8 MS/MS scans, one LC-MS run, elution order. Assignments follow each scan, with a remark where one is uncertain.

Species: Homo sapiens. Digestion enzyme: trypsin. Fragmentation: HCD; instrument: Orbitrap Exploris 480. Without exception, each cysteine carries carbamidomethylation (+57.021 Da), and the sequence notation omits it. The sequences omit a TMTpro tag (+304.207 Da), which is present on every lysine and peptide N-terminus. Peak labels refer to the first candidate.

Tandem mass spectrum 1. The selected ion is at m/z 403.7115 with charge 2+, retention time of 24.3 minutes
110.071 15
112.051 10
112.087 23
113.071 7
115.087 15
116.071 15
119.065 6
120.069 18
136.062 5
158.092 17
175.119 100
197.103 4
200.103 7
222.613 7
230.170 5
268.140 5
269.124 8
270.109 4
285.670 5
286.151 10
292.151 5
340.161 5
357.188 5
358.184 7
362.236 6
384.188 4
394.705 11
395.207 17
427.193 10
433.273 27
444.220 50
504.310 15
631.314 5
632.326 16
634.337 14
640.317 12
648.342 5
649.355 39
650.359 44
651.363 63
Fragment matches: nothing assigned
First choice: unidentified

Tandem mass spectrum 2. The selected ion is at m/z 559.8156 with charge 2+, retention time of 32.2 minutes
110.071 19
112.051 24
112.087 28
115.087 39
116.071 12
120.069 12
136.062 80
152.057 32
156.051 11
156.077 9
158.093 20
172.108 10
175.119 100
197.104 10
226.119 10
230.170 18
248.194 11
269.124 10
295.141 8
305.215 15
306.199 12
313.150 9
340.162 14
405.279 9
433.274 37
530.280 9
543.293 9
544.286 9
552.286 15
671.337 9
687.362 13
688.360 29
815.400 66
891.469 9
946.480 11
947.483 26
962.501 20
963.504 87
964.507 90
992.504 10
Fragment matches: nothing assigned
First choice: no confident match

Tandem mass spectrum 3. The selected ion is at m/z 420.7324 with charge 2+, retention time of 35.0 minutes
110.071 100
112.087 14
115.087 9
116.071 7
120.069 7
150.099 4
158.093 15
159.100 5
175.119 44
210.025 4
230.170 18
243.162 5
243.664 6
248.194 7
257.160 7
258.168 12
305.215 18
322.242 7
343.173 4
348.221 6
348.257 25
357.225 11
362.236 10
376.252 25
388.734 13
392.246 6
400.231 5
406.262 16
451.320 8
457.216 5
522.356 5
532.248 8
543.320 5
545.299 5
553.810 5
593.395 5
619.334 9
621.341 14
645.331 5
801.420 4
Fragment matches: nothing assigned
First choice: none found

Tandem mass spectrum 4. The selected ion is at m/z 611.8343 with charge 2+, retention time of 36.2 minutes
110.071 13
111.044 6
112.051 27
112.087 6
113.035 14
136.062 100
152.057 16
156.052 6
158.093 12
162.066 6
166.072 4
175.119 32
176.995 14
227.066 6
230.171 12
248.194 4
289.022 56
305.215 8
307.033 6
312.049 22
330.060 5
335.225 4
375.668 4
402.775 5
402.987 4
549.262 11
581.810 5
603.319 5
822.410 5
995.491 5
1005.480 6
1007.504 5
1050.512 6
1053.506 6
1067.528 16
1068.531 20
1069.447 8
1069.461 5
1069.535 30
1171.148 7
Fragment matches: nothing assigned
First choice: unknown

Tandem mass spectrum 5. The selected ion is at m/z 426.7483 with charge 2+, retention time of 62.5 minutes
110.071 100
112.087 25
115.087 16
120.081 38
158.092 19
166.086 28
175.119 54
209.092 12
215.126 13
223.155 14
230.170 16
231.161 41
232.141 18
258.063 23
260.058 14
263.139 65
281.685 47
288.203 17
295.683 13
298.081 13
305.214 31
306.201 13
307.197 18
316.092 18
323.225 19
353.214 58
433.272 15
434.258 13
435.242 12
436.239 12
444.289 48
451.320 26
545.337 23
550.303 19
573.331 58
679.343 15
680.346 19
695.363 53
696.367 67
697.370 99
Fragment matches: nothing assigned
First choice: no confident match

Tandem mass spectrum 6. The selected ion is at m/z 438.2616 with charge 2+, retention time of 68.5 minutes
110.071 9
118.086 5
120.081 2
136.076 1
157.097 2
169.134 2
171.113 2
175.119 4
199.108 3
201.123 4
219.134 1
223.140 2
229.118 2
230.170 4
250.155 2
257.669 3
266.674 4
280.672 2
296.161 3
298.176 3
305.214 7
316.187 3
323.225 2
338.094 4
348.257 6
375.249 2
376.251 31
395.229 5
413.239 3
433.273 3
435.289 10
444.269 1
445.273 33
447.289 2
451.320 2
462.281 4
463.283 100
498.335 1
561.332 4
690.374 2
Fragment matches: nothing assigned
First choice: none found

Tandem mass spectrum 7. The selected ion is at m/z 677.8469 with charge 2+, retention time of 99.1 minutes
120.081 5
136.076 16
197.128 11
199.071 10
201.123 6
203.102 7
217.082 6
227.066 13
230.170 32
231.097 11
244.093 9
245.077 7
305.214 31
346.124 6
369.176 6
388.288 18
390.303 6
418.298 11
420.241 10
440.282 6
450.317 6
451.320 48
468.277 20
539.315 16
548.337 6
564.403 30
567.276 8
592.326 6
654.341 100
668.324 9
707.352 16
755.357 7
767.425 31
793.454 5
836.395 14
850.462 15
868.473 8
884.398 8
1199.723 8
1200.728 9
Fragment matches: nothing assigned
First choice: no reliable match

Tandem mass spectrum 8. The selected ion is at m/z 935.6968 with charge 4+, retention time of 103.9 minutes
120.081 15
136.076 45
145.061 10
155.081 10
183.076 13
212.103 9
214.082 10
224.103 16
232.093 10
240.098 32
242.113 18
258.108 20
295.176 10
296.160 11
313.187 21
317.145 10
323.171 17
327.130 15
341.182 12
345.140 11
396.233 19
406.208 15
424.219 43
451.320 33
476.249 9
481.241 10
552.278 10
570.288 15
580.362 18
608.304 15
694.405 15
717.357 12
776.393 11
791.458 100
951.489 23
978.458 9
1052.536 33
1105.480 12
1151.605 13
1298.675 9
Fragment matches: nothing assigned
First choice: no peptide assigned